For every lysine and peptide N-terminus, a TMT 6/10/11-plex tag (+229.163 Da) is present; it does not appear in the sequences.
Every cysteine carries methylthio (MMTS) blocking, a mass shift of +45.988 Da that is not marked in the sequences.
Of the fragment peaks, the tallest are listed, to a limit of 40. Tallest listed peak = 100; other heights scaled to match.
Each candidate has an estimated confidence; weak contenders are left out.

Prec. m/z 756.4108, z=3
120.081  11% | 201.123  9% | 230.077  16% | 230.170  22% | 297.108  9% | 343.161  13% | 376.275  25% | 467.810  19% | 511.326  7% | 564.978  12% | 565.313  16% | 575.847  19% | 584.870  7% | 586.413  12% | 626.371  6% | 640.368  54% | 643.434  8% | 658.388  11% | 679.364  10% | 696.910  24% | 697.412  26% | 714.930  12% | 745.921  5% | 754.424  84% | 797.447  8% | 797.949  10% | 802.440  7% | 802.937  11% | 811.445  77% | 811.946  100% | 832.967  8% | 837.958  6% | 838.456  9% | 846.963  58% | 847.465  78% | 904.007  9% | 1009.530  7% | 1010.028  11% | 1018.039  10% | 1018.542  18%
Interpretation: YKAISEELDNALNDIT [confident]
Chemical formula: C94[13C]8H165N21[15N]2O34
Calculated monoisotopic mass: 2266.2098 Da
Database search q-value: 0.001
Protein: Tropomyosin beta chain (Tpm2, P58774)
Observed mass: 2266.211 Da
Termini: one end was not made by the enzyme
Order not shown by the fragments: Y1-I4, L12-D14, I15-T16
Fragment ions:
ion	m/z
int IS	201.123
int DN	230.077
intact tag	230.170
int LDN	343.161
b4 2+	467.810
b5 2+	511.326
b6 2+	575.847
b7 2+	640.368
b8 2+	696.910
b8 2+ isotope	697.412
b9 2+	754.424
b10-H2O 2+	802.440
b10-NH3 2+	802.937
b10 2+	811.445
b10 2+ isotope	811.946
b11-H2O 2+	837.958
b11-NH3 2+	838.456
b11 2+	846.963
b11 2+ isotope	847.465
b14-NH3 2+	1009.530
b14-NH3 2+ isotope	1010.028
b14 2+	1018.039
b14 2+ isotope	1018.542

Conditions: The sample is from Mus musculus. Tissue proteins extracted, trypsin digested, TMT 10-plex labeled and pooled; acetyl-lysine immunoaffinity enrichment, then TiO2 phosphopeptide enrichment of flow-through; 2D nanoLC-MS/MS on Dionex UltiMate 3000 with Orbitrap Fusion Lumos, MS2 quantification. Conditions of this sample: strain: C57BL/6J; material: quadriceps muscle; extract: TiO2 phosphopeptide enrichment (acetyl-lysine flow-through); sex: female; mixed groups: young, aged, aged + Corylin, pooled reference. Digest: trypsin. Spectra were acquired on Orbitrap Fusion Lumos.